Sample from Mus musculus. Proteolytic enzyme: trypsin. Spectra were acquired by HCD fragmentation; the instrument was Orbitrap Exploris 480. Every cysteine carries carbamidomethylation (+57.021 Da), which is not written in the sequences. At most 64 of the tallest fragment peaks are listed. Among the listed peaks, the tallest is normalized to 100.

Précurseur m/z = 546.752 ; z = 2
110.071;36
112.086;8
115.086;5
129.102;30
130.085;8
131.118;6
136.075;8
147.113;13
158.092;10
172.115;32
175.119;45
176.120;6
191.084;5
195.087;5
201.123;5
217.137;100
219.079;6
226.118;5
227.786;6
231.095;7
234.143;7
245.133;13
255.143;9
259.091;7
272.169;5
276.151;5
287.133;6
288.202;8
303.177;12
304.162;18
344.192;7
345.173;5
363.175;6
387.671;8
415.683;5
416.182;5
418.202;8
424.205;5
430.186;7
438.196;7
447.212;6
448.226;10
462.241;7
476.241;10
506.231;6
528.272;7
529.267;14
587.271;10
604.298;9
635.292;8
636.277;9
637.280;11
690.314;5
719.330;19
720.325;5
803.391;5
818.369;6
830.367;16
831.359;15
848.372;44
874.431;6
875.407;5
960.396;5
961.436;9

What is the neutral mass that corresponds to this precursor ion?
Multiplying (m/z − 1.00728) by 2 gives a neutral mass of 1091.489 Da.

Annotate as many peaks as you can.
147.113,y1
234.143,y2
476.241,y4
604.298,y5
719.330,y6
848.372,y7
245.133,b2
129.102,y1-H2O
130.085,y1-NH3
344.192,y3-H2O
345.173,y3-NH3
587.271,y5-NH3
830.367,y7-H2O
831.359,y7-NH3
415.683,y7-H2O^2
416.182,y7-NH3^2
217.137,a2

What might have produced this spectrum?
{"MIEDQNQSK": 0.99}